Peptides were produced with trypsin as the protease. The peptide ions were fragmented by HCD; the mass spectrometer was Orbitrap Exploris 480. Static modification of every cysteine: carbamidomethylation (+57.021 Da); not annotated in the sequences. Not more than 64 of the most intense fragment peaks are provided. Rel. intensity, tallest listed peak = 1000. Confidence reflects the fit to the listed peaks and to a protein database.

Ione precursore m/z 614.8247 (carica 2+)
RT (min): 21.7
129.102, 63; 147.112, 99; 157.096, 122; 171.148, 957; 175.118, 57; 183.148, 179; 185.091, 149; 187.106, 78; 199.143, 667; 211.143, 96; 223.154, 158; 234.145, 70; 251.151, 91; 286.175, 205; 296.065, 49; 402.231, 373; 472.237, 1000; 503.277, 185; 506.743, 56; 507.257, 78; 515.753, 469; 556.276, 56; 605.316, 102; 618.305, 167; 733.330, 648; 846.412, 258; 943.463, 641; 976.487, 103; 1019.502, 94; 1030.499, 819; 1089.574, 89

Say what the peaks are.
129.102 y1-H2O+ | 147.112 y1+ | 157.096 int SP-CO | 171.148 a2+ | 183.148 int PI-CO | 185.091 int SP | 187.106 int VS | 199.143 b2+ | 211.143 int PI | 234.145 y2+ | 286.175 b3+ | 402.231 y4+ | 472.237 y9++ | 503.277 y5+ | 506.743 y10-H2O++ | 515.753 y10++ | 556.276 y11-H2O++ | 618.305 y6+ | 733.330 y7+ | 846.412 y8+ | 943.463 y9+ | 1030.499 y10+

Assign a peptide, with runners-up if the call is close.
#1 VVSPIDDTPASK, probability 99%